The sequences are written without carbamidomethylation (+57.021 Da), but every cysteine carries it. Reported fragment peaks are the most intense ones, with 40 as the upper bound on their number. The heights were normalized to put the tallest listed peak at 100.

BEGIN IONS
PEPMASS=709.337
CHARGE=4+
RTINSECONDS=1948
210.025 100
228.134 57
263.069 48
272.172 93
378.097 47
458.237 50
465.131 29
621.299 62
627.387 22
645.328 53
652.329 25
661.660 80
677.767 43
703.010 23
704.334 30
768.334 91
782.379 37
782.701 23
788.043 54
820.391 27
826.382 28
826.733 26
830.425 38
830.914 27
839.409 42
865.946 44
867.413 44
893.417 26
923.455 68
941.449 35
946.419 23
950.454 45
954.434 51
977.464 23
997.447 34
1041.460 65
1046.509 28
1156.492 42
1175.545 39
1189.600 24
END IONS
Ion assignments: 645.328 y6 | 782.379 y7 | 839.409 y8 | 820.391 y16++ | 782.701 y22+++ | 893.417 y25+++ | 228.134 b3
Best match: GVAM(ox)NPVEHPFGGGNHQHIGHPSTANR
Probability correct: 0.90
PTMs: oxidation on M4
Molecular formula: C120H180N42O37S
Explained intensity: 15%
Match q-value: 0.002
From protein: Uncharacterized protein (Esi_0092_0010, D7G8U3)
Position in protein: 201-227
Measured neutral mass: 2833.319 Da
Probable co-eluting peptide: M(ox)DDSSVM(ox)YGEPR [z=2] - 263.069 b2 | 272.172 y2 | 378.097 b3 | 458.237 y4 | 621.299 y5 | 768.334 y6 | 954.434 y8 | 1041.460 y9 | 1156.492 y10

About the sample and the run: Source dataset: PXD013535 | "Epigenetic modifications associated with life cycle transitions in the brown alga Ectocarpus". Organism: Ectocarpus siliculosus. Recorded for this sample: strain: Ec32; material: histones from isolated nuclei; extract: acid-extracted histones, SDS-PAGE gel band, protease digest. Digest: trypsin. Fragmentation by HCD; spectra measured on Q Exactive HF-X.